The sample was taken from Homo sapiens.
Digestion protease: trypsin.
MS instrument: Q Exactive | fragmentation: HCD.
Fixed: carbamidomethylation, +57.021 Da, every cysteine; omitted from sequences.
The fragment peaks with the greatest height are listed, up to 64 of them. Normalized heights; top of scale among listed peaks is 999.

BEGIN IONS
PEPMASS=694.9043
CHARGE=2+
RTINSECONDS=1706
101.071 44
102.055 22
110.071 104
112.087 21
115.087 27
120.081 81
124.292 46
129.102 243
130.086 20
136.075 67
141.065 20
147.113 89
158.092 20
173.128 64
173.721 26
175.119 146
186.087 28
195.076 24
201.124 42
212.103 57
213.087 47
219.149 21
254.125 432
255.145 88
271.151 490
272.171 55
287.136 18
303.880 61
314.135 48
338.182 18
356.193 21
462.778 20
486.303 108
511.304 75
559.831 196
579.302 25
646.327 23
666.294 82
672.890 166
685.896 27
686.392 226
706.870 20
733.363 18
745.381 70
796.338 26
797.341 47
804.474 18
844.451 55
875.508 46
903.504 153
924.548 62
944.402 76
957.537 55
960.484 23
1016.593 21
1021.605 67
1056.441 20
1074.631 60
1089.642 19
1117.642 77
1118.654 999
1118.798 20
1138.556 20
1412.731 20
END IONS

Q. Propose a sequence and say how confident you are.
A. NRPPPLVEITPR
Probability: 99%

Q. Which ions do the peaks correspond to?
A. y1 175.119, y2 272.171, y4 486.303, y8 924.548, y8²⁺ 462.778, y9 1021.605, y9²⁺ 511.304, y10 1118.654, y10²⁺ 559.831, b2 271.151, b8 903.504, b9 1016.593, b10 1117.642, y1-NH3 158.092, y2-NH3 255.145, y3-NH3 356.193, b2-NH3 254.125, a8 875.508, a10 1089.642, precursor-H2O²⁺ 685.896, precursor-NH3²⁺ 686.392, Imm-E 102.055, Imm-R-NH3 112.087